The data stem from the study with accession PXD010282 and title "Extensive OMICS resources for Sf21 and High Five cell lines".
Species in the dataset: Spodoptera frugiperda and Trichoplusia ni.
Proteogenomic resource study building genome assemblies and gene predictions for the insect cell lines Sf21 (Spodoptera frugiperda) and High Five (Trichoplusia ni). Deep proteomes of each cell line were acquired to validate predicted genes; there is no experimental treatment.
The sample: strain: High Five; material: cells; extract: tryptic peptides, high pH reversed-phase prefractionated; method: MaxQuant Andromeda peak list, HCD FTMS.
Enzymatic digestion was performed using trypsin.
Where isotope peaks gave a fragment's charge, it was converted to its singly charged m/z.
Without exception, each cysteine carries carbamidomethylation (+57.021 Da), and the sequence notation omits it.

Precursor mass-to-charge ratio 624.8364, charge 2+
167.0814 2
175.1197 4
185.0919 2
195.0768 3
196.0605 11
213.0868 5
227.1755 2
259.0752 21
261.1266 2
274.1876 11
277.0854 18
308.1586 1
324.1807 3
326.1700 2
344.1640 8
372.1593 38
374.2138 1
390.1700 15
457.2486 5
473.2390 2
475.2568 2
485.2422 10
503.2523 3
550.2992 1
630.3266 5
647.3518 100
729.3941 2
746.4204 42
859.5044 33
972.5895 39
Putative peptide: EM[Oxidation]LLVPFEVR
Match confidence: almost certain
Modified residues: oxidation on M2
Molecular formula: C57H93N13O16S
Calculated monoisotopic mass: 1247.6584 Da
Precursor error: -0.1 ppm
Matched intensity: 92%
Neutral mass: 1247.658 Da
Order not shown by the fragments: E1-M2, F7-E8
Fragment annotation: 175.1197 y1, 213.0868 b2-CH4SO, 227.1755 internal LL, 259.0752 b2-H2O, 261.1266 internal M[Oxidation]L, 274.1876 y2, 277.0854 b2, 324.1807 y5^2, 326.1700 b3-CH4SO, 372.1593 b3-H2O, 374.2138 internal M[Oxidation]LL, 390.1700 b3, 473.2390 internal VPFE, 475.2568 a4, 485.2422 b4-H2O, 503.2523 b4, 550.2992 y4, 630.3266 y5-NH3, 647.3518 y5, 729.3941 y6-NH3, 746.4204 y6, 859.5044 y7, 972.5895 y8